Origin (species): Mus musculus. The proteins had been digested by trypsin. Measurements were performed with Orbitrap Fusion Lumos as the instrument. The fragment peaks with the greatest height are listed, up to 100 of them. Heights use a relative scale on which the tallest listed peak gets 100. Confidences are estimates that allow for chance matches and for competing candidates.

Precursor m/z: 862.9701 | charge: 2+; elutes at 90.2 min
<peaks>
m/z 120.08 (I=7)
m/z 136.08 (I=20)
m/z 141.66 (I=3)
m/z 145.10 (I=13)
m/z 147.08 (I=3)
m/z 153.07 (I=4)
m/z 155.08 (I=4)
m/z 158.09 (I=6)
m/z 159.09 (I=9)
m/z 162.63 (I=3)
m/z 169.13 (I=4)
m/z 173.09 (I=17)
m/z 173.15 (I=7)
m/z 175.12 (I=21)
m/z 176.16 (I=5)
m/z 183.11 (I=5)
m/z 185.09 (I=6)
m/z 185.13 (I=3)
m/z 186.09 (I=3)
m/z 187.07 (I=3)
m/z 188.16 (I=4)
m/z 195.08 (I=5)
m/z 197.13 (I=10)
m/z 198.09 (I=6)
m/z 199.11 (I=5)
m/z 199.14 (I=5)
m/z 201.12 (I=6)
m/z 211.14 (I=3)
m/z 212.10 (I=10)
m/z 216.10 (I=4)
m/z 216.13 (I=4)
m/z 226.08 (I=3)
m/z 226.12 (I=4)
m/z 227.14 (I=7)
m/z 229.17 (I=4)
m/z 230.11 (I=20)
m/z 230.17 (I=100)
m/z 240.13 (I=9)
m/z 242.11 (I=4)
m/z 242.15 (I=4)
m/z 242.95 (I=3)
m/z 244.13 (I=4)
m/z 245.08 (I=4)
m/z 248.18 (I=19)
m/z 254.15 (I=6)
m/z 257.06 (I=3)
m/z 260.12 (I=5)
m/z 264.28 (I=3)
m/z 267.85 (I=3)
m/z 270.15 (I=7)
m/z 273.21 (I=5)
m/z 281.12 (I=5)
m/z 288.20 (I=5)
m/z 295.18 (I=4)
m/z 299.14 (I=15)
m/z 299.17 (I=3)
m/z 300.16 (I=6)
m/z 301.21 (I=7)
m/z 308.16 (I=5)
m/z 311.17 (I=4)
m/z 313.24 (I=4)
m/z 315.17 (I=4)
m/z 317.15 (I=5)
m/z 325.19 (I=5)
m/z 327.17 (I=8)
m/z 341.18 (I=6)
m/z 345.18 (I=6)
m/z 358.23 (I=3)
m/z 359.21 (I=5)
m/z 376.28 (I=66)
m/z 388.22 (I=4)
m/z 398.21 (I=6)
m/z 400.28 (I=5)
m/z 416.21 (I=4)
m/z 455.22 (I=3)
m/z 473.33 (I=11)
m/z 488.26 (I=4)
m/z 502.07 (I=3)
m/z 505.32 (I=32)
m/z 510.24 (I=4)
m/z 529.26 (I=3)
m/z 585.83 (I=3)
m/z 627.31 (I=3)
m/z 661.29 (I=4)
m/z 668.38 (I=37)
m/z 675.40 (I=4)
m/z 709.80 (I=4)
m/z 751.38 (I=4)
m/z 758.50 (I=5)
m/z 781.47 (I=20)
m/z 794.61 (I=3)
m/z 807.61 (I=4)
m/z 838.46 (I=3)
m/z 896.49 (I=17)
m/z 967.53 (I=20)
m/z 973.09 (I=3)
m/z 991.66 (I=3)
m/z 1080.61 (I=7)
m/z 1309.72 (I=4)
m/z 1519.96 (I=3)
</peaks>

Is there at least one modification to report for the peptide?
Yes. To be listed: a TMT 6/10/11-plex tag on K14.

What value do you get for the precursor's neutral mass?
Multiplying (m/z − 1.00728) by 2 gives a neutral mass of 1723.926 Da.

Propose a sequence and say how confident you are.
TASGVTQLADIYEK(tmt)
P(correct): 99%
Alternative assignments: none in contention

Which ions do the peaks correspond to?
imm. Y 136.08, a2 145.10, b2-18 155.08, b2 173.09, int. ASG-18 198.09, int. ASG 216.10, int. SGV-18 226.12, cleaved tag 230.17, b3-18 242.11, int. SGV 244.13, b3 260.12, b4-18 299.14, int. LAD 300.16, int. ASGV 315.17, b4 317.15, int. SGVT 345.18, y1 376.28, a5 388.22, b5-18 398.21, b5 416.21, y2 505.32, b7-18 627.31, y3 668.38, y4 781.47, y5 896.49, y6 967.53, y7 1080.61, y9 1309.72

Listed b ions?
b2, b3, b4 and b5.

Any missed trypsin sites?
None present.

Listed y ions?
y1, y2, y3, y4, y5, y6, y7 and y9.

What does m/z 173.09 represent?
At m/z 173.09: b2, corresponding to the first 2 residues (TA), charge 1+.